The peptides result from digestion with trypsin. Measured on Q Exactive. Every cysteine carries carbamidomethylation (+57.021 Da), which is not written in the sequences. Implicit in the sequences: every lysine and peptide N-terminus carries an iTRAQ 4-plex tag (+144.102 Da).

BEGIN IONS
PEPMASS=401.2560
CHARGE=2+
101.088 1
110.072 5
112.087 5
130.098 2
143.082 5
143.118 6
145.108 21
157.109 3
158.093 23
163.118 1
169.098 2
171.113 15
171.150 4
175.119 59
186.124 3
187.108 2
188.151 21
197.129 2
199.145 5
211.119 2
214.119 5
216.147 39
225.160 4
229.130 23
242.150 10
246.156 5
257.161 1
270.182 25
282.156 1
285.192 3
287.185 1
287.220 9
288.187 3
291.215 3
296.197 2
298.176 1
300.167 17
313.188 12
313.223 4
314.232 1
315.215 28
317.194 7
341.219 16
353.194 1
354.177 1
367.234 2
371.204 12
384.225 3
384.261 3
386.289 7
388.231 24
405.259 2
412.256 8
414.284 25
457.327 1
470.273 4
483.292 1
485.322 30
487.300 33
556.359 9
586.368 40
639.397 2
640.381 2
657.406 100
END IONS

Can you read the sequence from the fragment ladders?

A precursor at m/z 401.2560 with charge 2+ means a neutral mass of 800.497 Da.

y ions: C-terminus first, starting mass water plus a proton (19.018):
y1 175.119: +156.101 = R
y2 246.156: +71.037 = A
y3 317.194: +71.038 = A
y4 388.231: +71.037 = A
y5 487.300: +99.069 = V
y6 586.368: +99.068 = V
Whole peptide (MH+) minus the last y ion: 215.14 = A with the terminal +144.10

The b-ion series, read from the N-terminus, with a start of 1.007 (one proton):
b1 216.147: +215.140 = A with the terminal +144.10
b2 315.215: +99.068 = V
b3 414.284: +99.069 = V
b4 485.322: +71.038 = A
b5 556.359: +71.037 = A
Gap from the last b ion to MH+ - H2O: 227.14 = perhaps A + R, or L/I + N, or Q + V (order unknown)

Result: AVVAAAR, 800.499 Da (calculated).

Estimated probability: 0.99
Annotation: 112.087 = imm R-17; 143.082 = AA internal; 143.118 = VA-28 internal; 145.108 = whole tag; 157.109 = y1-18; 158.093 = y1-17; 171.113 = VA internal; 171.150 = VV-28 internal; 175.119 = y1; 188.151 = a1; 199.145 = VV internal; 214.119 = AAA internal; 216.147 = b1; 229.130 = y2-17; 242.150 = VAA internal; 246.156 = y2; 270.182 = VVA internal; 287.220 = a2; 300.167 = y3-17; 313.188 = VAAA internal; 315.215 = b2; 317.194 = y3; 341.219 = VVAA internal; 371.204 = y4-17; 386.289 = a3; 388.231 = y4; 414.284 = b3; 457.327 = a4; 470.273 = y5-17; 485.322 = b4; 487.300 = y5; 556.359 = b5; 586.368 = y6